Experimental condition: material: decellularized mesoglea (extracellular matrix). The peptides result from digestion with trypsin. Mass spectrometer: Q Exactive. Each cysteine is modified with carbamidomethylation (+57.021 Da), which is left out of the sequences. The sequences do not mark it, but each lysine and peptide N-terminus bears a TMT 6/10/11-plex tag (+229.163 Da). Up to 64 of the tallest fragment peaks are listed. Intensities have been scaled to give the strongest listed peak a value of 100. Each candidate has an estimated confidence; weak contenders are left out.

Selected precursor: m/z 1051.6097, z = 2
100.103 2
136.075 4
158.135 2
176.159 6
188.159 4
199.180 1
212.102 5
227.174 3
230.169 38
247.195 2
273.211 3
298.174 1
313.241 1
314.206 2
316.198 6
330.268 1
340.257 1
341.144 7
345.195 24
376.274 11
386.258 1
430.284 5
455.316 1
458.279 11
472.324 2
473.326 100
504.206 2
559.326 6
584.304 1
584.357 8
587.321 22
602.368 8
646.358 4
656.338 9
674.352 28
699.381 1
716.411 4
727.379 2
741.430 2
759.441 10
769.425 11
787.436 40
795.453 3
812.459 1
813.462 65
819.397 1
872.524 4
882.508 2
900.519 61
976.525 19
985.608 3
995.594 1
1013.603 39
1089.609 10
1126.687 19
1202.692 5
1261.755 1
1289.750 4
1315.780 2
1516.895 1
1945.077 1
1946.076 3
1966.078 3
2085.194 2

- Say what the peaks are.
  136.075 = immonium Y; 199.180 = int LL-CO; 212.102 = int PN; 227.174 = int LL; 230.169 = tag ion; 314.206 = int SLL; 340.257 = int LLI; 341.144 = int PNE; 345.195 = b1; 376.274 = y1; 430.284 = a2; 455.316 = y2-H2O; 458.279 = b2; 473.326 = y2; 504.206 = int YPNE; 559.326 = a3; 584.357 = y3-H2O; 587.321 = b3; 602.368 = y3; 646.358 = a4; 656.338 = b4-H2O; 674.352 = b4; 699.381 = y4-NH3; 716.411 = y4; 759.441 = a5; 769.425 = b5-H2O; 787.436 = b5; 795.453 = y5-H2O; 813.462 = y5; 872.524 = a6; 882.508 = b6-H2O; 900.519 = b6; 976.525 = y6; 985.608 = a7; 995.594 = b7-H2O; 1013.603 = b7; 1089.609 = y7; 1126.687 = b8; 1202.692 = y8; 1261.755 = a9; 1289.750 = b9; 1315.780 = y9

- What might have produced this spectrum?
  DLESLLILYPNEPK - confident, 99%

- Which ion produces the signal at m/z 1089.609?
  The peak at m/z 1089.609 comes from y7, that is, the last 7 residues (LYPNEPK), charge 1+.

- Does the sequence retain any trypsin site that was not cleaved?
  Missed cleavages: none.

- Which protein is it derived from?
  Signal transducer and activator of transcription (NEMVEDRAFT_v1g241935, A7S084), residues 683 to 696.